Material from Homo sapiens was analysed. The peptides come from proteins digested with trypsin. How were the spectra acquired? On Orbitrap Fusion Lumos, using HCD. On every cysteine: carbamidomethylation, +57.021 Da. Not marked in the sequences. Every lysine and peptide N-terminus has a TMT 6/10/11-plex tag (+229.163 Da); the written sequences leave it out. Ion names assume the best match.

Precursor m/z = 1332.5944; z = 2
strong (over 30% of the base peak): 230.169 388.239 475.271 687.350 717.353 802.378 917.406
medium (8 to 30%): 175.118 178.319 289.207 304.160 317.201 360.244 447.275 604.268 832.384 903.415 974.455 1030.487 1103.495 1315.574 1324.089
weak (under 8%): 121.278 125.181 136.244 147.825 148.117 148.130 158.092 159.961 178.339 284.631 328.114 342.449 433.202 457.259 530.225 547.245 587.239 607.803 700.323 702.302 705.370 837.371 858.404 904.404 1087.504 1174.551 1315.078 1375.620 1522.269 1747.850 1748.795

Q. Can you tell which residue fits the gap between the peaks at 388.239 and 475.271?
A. The match is serine (S): gap 87.032, residue mass 87.032.

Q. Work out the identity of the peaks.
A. 158.092 is y1-NH3+, 175.118 is y1+, 230.169 is cleaved tag, 289.207 is a1+, 304.160 is y2+, 317.201 is b1+, 328.114 is PDD internal, 360.244 is a2+, 388.239 is b2+, 433.202 is y3+, 447.275 is a3+, 457.259 is b3-H2O+, 475.271 is b3+, 530.225 is y4-NH3+, 547.245 is y4+, 587.239 is y5-NH3+, 604.268 is y5+, 687.350 is b5+, 700.323 is y6-NH3+, 702.302 is y12++, 717.353 is y6+, 802.378 is b6+, 832.384 is y7+, 903.415 is y8+, 917.406 is b7+, 974.455 is y9+, 1030.487 is b8+, 1087.504 is b9+, 1103.495 is y10+, 1174.551 is b10+, 1324.089 is precursor-NH3++, 1375.620 is b12+

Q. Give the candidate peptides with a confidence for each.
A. SASPDDDLGSSNWEAADLGNEER
Certainty: near certain, 99%

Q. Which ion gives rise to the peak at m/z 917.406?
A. m/z 917.406 is assigned as b7+, that is, the first 7 residues (SASPDDD), charge 1+.

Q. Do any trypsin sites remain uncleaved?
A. No missed cleavages.

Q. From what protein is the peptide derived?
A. Small acidic protein (SMAP, O00193), residues 15 to 37.